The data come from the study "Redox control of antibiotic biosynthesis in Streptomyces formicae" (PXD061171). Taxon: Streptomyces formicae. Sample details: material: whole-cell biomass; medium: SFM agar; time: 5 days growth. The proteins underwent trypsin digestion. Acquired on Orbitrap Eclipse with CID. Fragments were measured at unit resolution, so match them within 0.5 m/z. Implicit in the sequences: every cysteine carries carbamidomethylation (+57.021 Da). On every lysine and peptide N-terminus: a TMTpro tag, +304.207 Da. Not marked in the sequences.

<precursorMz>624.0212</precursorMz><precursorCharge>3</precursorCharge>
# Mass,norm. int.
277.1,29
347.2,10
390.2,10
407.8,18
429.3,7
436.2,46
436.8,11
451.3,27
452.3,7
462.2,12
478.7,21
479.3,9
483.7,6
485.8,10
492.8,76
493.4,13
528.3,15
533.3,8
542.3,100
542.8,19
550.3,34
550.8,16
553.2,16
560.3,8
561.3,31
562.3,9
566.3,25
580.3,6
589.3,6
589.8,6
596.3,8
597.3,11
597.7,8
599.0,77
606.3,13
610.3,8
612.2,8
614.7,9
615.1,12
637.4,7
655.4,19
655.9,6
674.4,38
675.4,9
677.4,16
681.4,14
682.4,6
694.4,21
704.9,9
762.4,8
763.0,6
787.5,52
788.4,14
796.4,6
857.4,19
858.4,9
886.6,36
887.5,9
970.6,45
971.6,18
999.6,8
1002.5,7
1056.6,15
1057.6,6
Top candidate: AWDHGLVLLVDTAR, probability 0.99
Modifications: only the fixed ones; Calculated mass: 1869.0433 Da; Explained intensity: 54%; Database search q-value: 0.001; From protein: HTH domain of SpoOJ/ParA/ParB/repB family protein (KY5_1692, A0A291Q4K7); Protein positions: 238-251; Taxon: Streptomyces formicae; Cleavage: one end was not made by the enzyme; Residues the ladder does not order: A1-D3, T12-R14
Ion assignments:
347.2 → y3
407.8 → b4^2+
436.2 → b5^2+
462.2 → y4
492.8 → b6^2+
533.3 → b7-18^2+
542.3 → b7^2+
561.3 → y5
589.8 → b8-18^2+
597.3 → y11^2+
599.0 → b8^2+
655.9 → b9^2+
674.4 → y6
675.4 → y6 iso1
677.4 → b3
704.9 → b10^2+
762.4 → b11^2+
787.5 → y7
788.4 → y7 iso1
796.4 → b4-18
886.6 → y8
887.5 → y8 iso1
999.6 → y9
1056.6 → y10
1057.6 → y10 iso1